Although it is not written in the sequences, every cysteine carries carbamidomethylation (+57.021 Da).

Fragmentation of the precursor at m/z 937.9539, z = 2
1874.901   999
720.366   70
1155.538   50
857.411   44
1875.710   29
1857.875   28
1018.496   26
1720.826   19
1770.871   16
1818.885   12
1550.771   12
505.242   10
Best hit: GPP(ox)GPQGLP(ox)GQP(ox)GTAGEPGR
Certainty: outside chance, 20%
Alternatives: GPP(ox)GPQGLP(ox)GQPGTAGEP(ox)GR [outside chance, 20%]
Identified fragments under the best match:
1874.901   999 <p>
720.366   70 <b8>
1155.538   50 <y12>
857.411   44 <y9>
1875.710   29 <unknown>
1857.875   28 <unknown>
1018.496   26 <b11>
1720.826   19 <y18>
1770.871   16 <unknown>
1818.885   12 <unknown>
1550.771   12 <unknown>
505.242   10 <unknown>

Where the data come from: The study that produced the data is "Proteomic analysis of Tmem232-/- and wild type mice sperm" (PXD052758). Taxonomy: Mus musculus. Conditions of this sample: material: sperm from caudal epididymis; time: 8 weeks old; multiplexed genotypes: Tmem232 knockout and wild type. Protease used: trypsin. The instrument was timsTOF Pro. The peak lists were processed by MaxQuant, which moves fragments of known charge to their 1+ m/z.